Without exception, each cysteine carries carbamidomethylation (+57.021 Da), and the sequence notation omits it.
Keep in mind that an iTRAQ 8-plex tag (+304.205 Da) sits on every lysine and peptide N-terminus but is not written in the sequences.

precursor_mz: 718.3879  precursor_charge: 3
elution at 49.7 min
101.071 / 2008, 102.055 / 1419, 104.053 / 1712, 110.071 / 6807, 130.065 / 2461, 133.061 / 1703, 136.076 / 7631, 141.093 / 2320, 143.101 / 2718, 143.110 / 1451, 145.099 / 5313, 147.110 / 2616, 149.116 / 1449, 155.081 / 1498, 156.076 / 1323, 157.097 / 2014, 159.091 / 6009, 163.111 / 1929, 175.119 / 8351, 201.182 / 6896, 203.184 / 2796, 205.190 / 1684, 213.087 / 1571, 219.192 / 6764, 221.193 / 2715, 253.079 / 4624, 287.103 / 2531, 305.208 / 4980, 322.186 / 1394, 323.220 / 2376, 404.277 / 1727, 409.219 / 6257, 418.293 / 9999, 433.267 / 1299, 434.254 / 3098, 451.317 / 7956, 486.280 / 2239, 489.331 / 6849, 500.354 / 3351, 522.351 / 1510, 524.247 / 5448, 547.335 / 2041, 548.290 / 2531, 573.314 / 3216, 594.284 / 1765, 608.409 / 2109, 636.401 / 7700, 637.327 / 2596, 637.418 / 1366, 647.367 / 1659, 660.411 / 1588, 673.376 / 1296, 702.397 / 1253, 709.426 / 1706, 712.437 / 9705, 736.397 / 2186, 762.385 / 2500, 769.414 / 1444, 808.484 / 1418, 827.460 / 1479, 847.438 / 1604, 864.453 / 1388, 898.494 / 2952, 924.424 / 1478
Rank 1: IAFPGSNTYADPDVIIR - firm
Molecular formula: C91[13C]7H153N24[15N]O29
Monoisotopic mass: 2152.1471 Da
Precursor error: -2.4 ppm
Matched intensity: 29%
Bonds covered: 8 of 16
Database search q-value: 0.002
Protein match: Putative basement membrane-specific heparan sulfate proteoglycan core protein isoform X11 (C7M84_005268, A0A3R7SUV3)
Residues: 431-447
Taxon: Penaeus vannamei
Termini: one end was not made by the enzyme
Labelled peaks:
- b1+, 418.293
- y6+, 712.437
- y1+, 175.119
- b3+, 636.401
- imm Y, 136.076
- b2+, 489.331
- y4+, 500.354
- y8+, 898.494
- a3+, 608.409
- y7+, 827.460

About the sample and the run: Source species: Penaeus vannamei. Conditions of this sample: material: hepatopancreas; treatment: white spot syndrome virus infection; time: 12 h post infection. Protein cleavage by trypsin. Recorded on Q Exactive HF.